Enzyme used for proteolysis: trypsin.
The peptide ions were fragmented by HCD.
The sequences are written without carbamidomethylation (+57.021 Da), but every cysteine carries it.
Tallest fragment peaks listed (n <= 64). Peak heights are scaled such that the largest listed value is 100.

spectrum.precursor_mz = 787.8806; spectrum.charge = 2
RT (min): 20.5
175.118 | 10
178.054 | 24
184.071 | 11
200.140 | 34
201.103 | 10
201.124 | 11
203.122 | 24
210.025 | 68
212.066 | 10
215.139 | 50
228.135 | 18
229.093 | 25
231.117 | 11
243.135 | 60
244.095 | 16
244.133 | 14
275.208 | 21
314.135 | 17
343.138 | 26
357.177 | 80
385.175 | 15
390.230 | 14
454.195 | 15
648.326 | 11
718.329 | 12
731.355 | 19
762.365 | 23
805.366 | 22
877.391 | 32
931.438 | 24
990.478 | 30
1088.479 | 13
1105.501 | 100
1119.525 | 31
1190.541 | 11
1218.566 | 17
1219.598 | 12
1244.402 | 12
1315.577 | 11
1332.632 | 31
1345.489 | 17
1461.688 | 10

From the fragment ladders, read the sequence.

In neutral form, the 2+ precursor at m/z 787.8806 has a mass of 1573.747 Da.

y ions read from the C-terminal end; the starting point is water plus a proton (19.018):
y2 275.208: +256.190 = tentatively K + K
y3 390.230: +115.022 = D
y5 648.326: +258.096 = tentatively E + E
y6 762.365: +114.039 = N
y7 877.391: +115.026 = D
y8 990.478: +113.087 = L/I
y9 1105.501: +115.023 = D
y11 1332.632: +227.131 = possibly A + R, or L/I + N, or Q + V
y12 1461.688: +129.056 = E
How far from the last y ion to MH+? 113.07 = L/I

The b series is read from the N-terminus and starts from a proton (1.007):
b2 243.135: +242.128 = possibly E + L/I, or K + N
b3 357.177: +114.042 = N

Across the two ladders, b 357.177 to the complement of y 1105.501: 113.08 = L/I

That gives LENLDLDN[258.096]D[256.190]; these steps do not settle the rest. Leu and Ile weigh the same, so both are written L.

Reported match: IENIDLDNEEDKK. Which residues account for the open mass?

258.096: EE, 258.085 by calculation
256.190: KK, 256.190 by calculation
Calculated mass 1573.747 Da; observed 1573.747 Da.

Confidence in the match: secure
Fragment ions:
y2 275.21
y3 390.23
y5 648.33
y6 762.37
y7 877.39
y8 990.48
y9 1105.50
y11 1332.63
y12 1461.69
b2 243.14
b3 357.18
y9-NH3 1088.48
a2 215.14
int NI-CO 200.14
int NI 228.14
int EN 244.10